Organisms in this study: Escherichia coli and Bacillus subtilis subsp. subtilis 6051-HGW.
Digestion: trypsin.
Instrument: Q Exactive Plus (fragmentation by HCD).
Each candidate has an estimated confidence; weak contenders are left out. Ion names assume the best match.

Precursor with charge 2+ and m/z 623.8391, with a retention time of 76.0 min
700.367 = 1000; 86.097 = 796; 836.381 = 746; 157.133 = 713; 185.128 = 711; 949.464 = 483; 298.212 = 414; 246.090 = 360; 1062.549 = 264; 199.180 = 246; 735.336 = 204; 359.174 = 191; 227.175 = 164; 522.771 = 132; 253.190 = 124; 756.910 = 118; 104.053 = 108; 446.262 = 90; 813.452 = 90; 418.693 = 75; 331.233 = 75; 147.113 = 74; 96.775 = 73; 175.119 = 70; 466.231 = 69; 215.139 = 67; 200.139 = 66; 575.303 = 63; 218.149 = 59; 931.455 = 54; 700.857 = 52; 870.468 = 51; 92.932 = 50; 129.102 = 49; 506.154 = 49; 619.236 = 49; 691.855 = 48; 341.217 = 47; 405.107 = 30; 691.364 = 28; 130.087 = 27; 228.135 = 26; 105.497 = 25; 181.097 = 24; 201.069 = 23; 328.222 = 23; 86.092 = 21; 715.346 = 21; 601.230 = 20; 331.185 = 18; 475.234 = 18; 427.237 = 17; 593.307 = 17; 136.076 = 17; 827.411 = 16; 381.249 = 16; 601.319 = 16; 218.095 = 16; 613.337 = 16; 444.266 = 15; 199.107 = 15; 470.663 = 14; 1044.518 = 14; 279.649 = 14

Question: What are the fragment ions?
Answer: 86.097 [immonium L/I], 129.102 [y1-H2O], 130.087 [y1-NH3], 147.113 [y1], 157.133 [a2], 185.128 [b2], 199.180 [internal-LL-CO], 200.139 [y2-H2O], 215.139 [internal-LT], 218.149 [y2], 227.175 [internal-LL], 298.212 [b3], 328.222 [internal-LLT], 331.233 [y3], 405.107 [internal-C[+57.0215]ED], 418.693 [y7++], 446.262 [y4], 466.231 [y8-H2O++], 475.234 [y8++], 506.154 [internal-TC[+57.0215]ED], 522.771 [y9-H2O++], 575.303 [y5], 735.336 [y6], 836.381 [y7], 931.455 [y8-H2O], 949.464 [y8], 1062.549 [y9]

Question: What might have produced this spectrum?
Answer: ALLLTC[+57.0215]EDLAK
Confidence in the match: very strong, 99%